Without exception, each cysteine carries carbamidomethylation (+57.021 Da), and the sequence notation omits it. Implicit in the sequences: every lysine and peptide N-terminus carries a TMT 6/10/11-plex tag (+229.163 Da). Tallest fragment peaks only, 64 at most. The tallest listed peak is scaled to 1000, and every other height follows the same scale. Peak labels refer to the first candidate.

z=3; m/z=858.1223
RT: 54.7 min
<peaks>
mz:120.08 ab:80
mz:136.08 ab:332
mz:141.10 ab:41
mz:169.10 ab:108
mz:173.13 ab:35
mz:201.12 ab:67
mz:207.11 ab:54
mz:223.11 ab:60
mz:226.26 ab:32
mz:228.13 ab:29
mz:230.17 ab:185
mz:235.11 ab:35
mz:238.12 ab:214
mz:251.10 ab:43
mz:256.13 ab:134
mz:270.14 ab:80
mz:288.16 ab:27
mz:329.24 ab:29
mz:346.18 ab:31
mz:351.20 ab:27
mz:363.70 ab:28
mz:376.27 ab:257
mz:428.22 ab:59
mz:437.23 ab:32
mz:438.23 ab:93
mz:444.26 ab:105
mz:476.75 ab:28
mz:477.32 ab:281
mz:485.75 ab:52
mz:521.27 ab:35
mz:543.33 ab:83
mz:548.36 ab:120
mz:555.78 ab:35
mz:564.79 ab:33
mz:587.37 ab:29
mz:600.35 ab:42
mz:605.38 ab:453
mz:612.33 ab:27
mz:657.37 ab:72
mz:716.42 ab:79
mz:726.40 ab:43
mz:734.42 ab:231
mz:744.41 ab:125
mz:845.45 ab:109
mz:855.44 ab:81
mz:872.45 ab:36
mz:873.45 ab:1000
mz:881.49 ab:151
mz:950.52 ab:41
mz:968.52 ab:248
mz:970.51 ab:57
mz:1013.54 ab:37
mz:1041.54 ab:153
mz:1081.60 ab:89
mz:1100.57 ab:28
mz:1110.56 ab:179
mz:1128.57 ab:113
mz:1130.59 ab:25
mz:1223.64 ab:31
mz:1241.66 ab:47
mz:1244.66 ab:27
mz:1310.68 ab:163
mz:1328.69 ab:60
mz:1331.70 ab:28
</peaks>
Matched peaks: 376.27 = y1, 477.32 = y2, 548.36 = y3, 605.38 = y4, 734.42 = y5, 881.49 = y6, 968.52 = y7, 1081.60 = y8, 1244.66 = y9, 1331.70 = y10, 329.24 = b1, 444.26 = b2, 543.33 = b3, 600.35 = b4, 657.37 = b5, 744.41 = b6, 873.45 = b7, 970.51 = b8, 1041.54 = b9, 1128.57 = b10, 1241.66 = b11, 1328.69 = b12, 587.37 = y4-H2O, 716.42 = y5-H2O, 726.40 = b6-H2O, 855.44 = b7-H2O, 1110.56 = b10-H2O, 1223.64 = b11-H2O, 1310.68 = b12-H2O, 845.45 = a7, 1013.54 = a9, 1100.57 = a10, 141.10 = internal PA-CO, 169.10 = internal PA, 173.13 = internal SL-CO, 201.12 = internal SL, 207.11 = internal SF-CO, 223.11 = internal SY-CO, 235.11 = internal SF, 238.12 = internal PAS-H2O, 251.10 = internal SY, 256.13 = internal PAS, 270.14 = internal SLS-H2O, 288.16 = internal SLS, 120.08 = Imm-F, 136.08 = Imm-Y, 230.17 = intact tag
Best match: VDVGGSEPASLSYLSFEGATK 0.99
Chemical formula: C109[13C]8H184N24[15N]2O38
Monoisotopic mass: 2571.3474 Da
Backbone bonds with an ion: 20 of 20
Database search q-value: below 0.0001
Protein: Exosome complex component RRP40 (EXOSC3, Q9NQT5)
Position in protein: 131-151
Taxon: Homo sapiens
Measured neutral mass: 2571.345 Da
Stretches of unproven order: none

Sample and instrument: Organism of origin: Homo sapiens. The sample: strain: SaOS-2; material: osteosarcoma cells; tmt mix: MST4 overexpression and empty vector control, three replicates each. Digestion of the proteins employed trypsin. Tandem mass spectra were obtained on Orbitrap Fusion by means of HCD fragmentation.